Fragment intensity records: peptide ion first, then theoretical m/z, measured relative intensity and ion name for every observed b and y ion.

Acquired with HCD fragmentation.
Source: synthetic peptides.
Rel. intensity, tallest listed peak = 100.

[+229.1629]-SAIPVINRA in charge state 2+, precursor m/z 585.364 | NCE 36
246.1561 (5) y2; 317.2022 (22) b1
360.1990 (4) y3; 388.2393 (57) b2
501.3234 (100) b3; 540.8400 (25) b8^2
572.3515 (2) y5; 598.3762 (11) b4
669.4042 (60) y6; 697.4446 (46) b5
782.4883 (12) y7; 810.5287 (11) b6
853.5254 (13) y8; 924.5716 (3) b7

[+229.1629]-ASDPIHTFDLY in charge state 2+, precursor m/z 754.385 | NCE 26
295.1652 (1) y2; 425.7346 (11) b6^2
476.2585 (20) b7^2; 503.2663 (27) b3
549.7927 (6) b8^2; 557.2606 (1) y4
600.3190 (2) b4; 607.3062 (100) b9^2
658.3083 (2) y5; 663.8482 (48) b10^2
713.4031 (24) b5; 795.3672 (9) y6
850.4620 (12) b6; 951.5097 (3) b7
1005.5040 (9) y8

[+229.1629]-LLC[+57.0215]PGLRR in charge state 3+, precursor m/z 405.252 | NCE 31
175.1190 (63) y1; 222.6557 (5) y3^2
299.6928 (31) y5^2; 331.2201 (4) y2
343.2543 (58) b1; 379.7081 (12) y6^2
436.2502 (22) y7^2; 456.3383 (100) b2
501.3256 (6) y4; 520.3178 (22) b7^2
598.3784 (25) y5; 616.3690 (29) b3
758.4090 (5) y6; 770.4432 (10) b5
883.5273 (5) b6

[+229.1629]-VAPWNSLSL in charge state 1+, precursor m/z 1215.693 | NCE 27
329.2386 (29) b1; 400.2757 (100) b2
497.3285 (5) b3; 533.2930 (2) y5
683.4078 (24) b4; 719.3723 (1) y6
797.4507 (35) b5; 816.4250 (61) y7
884.4828 (40) b6; 887.4622 (45) y8
997.5668 (63) b7; 1084.5989 (39) b8

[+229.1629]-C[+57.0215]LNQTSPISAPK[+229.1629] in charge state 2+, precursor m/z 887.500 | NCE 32
376.2757 (8) y1; 390.2009 (24) b1
473.3285 (100) y2; 503.2849 (14) b2
544.3656 (17) y3; 617.3278 (18) b3
631.3976 (27) y4; 744.4817 (2) y5
745.3864 (20) b4; 841.5345 (34) y6
846.4341 (21) b5; 928.5665 (17) y7
933.4661 (33) b6; 1029.6141 (13) y8
1143.6029 (13) b8; 1157.6727 (4) y9
1230.6350 (13) b9; 1271.7157 (7) y10
1301.6721 (18) b10; 1384.7998 (4) y11